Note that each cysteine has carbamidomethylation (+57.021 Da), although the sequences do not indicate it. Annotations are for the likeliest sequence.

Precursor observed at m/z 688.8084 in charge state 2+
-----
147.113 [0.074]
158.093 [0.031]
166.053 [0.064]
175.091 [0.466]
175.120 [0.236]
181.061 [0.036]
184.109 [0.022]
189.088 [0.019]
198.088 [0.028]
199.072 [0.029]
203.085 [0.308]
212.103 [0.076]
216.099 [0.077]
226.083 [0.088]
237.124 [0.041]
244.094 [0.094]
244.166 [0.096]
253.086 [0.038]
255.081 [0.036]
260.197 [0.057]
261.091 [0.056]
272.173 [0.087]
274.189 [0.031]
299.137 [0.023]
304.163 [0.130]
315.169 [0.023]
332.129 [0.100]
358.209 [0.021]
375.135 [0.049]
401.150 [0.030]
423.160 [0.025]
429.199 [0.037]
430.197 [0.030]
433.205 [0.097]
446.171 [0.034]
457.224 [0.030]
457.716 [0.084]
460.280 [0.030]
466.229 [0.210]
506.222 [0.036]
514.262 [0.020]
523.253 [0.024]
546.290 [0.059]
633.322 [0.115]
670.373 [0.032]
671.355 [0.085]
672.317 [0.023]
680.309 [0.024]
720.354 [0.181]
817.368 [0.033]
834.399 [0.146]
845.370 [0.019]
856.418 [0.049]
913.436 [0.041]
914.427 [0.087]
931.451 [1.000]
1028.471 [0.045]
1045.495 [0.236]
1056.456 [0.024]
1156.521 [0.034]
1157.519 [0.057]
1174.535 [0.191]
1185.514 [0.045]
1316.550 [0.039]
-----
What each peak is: 175.120 -> y1; 304.163 -> y2; 433.205 -> y3; 546.290 -> y4; 633.322 -> y5; 720.354 -> y6; 834.399 -> y7; 931.451 -> y8; 466.229 -> y8++; 1045.495 -> y9; 523.253 -> y9++; 1174.535 -> y10; 203.085 -> b2; 332.129 -> b3; 446.171 -> b4; 158.093 -> y1-NH3; 817.368 -> y7-NH3; 913.436 -> y8-H2O; 914.427 -> y8-NH3; 457.224 -> y8-H2O++; 457.716 -> y8-NH3++; 1028.471 -> y9-NH3; 1156.521 -> y10-H2O; 1157.519 -> y10-NH3; 175.091 -> a2; 184.109 -> internal NP-CO; 212.103 -> internal NP; 216.099 -> internal EN-CO; 226.083 -> internal EN-H2O; 244.094 -> internal EN; 261.091 -> internal ME; 299.137 -> internal PNS; 375.135 -> internal MEN
Likeliest peptide: AMENPNSSIEER, probability 0.99
Modifications: none; Chemical formula: C54H89N17O23S; Calculated monoisotopic mass: 1375.6038 Da; Cleavages seen: 10 of 11; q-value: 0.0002; Protein match: carnitine O-palmitoyltransferase (101737109, A0A8R2AIX3)

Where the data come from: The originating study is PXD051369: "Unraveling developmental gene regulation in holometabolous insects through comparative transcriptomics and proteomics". The sample derives from Bombyx mori. Experimental condition: material: whole animal; time: pupa, day 3 post-pupation; stage: pupa. Enzymatic digestion was performed using trypsin. Instrument and fragmentation method: Orbitrap Exploris 480, HCD.